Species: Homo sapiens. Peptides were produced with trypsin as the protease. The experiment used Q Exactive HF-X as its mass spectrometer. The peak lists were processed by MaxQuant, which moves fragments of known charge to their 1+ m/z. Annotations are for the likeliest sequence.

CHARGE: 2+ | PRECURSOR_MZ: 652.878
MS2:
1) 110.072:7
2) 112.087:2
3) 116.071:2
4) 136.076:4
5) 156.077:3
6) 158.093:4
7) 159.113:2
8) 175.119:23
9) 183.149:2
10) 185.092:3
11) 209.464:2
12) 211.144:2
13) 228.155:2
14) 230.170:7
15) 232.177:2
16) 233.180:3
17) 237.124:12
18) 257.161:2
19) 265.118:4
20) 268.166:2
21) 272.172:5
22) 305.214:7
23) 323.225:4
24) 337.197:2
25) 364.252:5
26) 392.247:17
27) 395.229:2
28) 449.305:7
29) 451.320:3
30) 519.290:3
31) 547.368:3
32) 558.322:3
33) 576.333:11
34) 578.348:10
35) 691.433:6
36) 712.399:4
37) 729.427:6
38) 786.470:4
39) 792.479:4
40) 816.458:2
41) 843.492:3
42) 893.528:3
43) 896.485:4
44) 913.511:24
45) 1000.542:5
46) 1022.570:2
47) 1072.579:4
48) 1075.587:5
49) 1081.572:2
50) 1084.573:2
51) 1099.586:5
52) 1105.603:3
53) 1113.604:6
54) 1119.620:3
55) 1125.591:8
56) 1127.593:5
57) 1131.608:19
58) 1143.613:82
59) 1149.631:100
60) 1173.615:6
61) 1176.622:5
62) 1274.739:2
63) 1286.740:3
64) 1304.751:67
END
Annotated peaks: 112.087: imm(R-NH3) | 158.093: y1-NH3 | 175.119: y1 | 257.161: y2-NH3 | 268.166: internal PLG | 305.214: whole tag | 364.252: a1 | 392.247: b1 | 395.229: internal PSPL | 519.290: y5 | 558.322: b3-H2O | 576.333: b3 | 712.399: y7-NH3 | 729.427: y7 | 786.470: b5 | 816.458: y8 | 843.492: b6 | 896.485: y9-NH3 | 913.511: y9 | 1304.751: precursor
Call: [TMTpro]-SPSPLGTSVR (0.99)
Modified residues: a TMTpro tag on the N-terminus; Calculated mass: 1303.7421 Da; Bond coverage: 6 of 9; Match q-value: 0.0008; Protein: Pleckstrin homology-like domain family B member 2 (PHLDB2, Q86SQ0); Position in protein: 71-80; Order taken from the database: P4-L5, T7-V9